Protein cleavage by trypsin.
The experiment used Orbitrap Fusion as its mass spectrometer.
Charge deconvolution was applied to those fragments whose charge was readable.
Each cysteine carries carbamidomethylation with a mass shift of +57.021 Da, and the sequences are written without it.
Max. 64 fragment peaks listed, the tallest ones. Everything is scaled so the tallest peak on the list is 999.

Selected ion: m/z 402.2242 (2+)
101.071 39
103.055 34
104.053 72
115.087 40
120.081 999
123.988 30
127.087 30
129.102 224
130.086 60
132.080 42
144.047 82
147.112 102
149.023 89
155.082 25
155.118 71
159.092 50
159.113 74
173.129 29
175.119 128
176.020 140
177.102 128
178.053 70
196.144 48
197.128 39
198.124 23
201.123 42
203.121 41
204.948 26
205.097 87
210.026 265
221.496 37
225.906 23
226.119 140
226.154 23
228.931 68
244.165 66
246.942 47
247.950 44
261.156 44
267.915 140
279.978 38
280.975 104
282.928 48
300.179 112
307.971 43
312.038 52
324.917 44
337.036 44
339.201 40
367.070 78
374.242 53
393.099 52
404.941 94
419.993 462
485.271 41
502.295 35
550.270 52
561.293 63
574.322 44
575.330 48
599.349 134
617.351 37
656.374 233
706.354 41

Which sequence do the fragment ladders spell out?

The precursor sits at m/z 402.2242 with charge 2+, so the neutral mass is 802.434 Da.

The y series is read from the C-terminus and starts from water plus a proton (19.018):
y1 147.112: +128.094 = K
y2 261.156: +114.044 = N
y3 374.242: +113.086 = L/I
y4 502.295: +128.053 = Q
y5 599.349: +97.054 = P
y6 656.374: +57.025 = G
Step from the last y ion to MH+: 147.07 = F

The peptide assignment is FGPQLNK, for which the calculated mass is 802.434 Da. Note that the steps do not separate L from I.

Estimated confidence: very strong, 99%
Fragment annotation: 147.112 = y1 | 261.156 = y2 | 374.242 = y3 | 502.295 = y4 | 599.349 = y5 | 300.179 = y5++ | 656.374 = y6 | 205.097 = b2 | 129.102 = y1-H2O | 130.086 = y1-NH3 | 485.271 = y4-NH3 | 177.102 = a2 | 339.201 = int(PQL) | 101.071 = immonium Q | 120.081 = immonium F